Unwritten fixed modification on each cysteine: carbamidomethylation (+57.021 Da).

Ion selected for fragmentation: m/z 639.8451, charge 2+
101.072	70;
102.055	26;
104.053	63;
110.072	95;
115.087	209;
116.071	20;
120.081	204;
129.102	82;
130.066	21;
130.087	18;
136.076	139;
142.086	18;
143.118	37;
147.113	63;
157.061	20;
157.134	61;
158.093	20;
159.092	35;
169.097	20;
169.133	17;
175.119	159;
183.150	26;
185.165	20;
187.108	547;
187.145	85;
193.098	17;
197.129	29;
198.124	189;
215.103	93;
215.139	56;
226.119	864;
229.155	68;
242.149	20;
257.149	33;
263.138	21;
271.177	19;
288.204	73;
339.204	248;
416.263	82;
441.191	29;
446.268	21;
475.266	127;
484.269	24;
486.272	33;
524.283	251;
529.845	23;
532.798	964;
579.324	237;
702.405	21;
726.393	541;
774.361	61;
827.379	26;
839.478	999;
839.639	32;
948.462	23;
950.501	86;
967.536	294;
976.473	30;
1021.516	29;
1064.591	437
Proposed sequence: DVPQLFYQLR (very strong, 99%)
Error: -0.9 ppm
Bonds covered: 8 of 9
Observed mass: 1277.676 Da
Fragment assignments:
101.072	70 imm. Q;
102.055	26 none;
104.053	63 none;
110.072	95 none;
115.087	209 none;
116.071	20 none;
120.081	204 imm. F;
129.102	82 none;
130.066	21 none;
130.087	18 none;
136.076	139 imm. Y;
142.086	18 none;
143.118	37 none;
147.113	63 none;
157.061	20 none;
157.134	61 none;
158.093	20 y1-NH3+;
159.092	35 none;
169.097	20 none;
169.133	17 internal VP-CO;
175.119	159 y1+;
183.150	26 none;
185.165	20 none;
187.108	547 a2+;
187.145	85 none;
193.098	17 none;
197.129	29 internal VP;
198.124	189 internal PQ-CO;
215.103	93 b2+;
215.139	56 none;
226.119	864 internal PQ;
229.155	68 none;
242.149	20 internal QL;
257.149	33 none;
263.138	21 none;
271.177	19 y2-NH3+;
288.204	73 y2+;
339.204	248 internal PQL;
416.263	82 y3+;
441.191	29 none;
446.268	21 none;
475.266	127 none;
484.269	24 y7++;
486.272	33 internal PQLF;
524.283	251 y8-NH3++;
529.845	23 none;
532.798	964 y8++;
579.324	237 y4+;
702.405	21 none;
726.393	541 y5+;
774.361	61 none;
827.379	26 none;
839.478	999 y6+;
839.639	32 none;
948.462	23 none;
950.501	86 none;
967.536	294 y7+;
976.473	30 none;
1021.516	29 none;
1064.591	437 y8+

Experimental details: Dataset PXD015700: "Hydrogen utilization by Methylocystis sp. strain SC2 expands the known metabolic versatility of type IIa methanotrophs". Organism of origin: Methylocystis hydrogenophila. Experimental condition: strain: SC2; material: cells. Proteolysis: trypsin. Spectra from Q Exactive.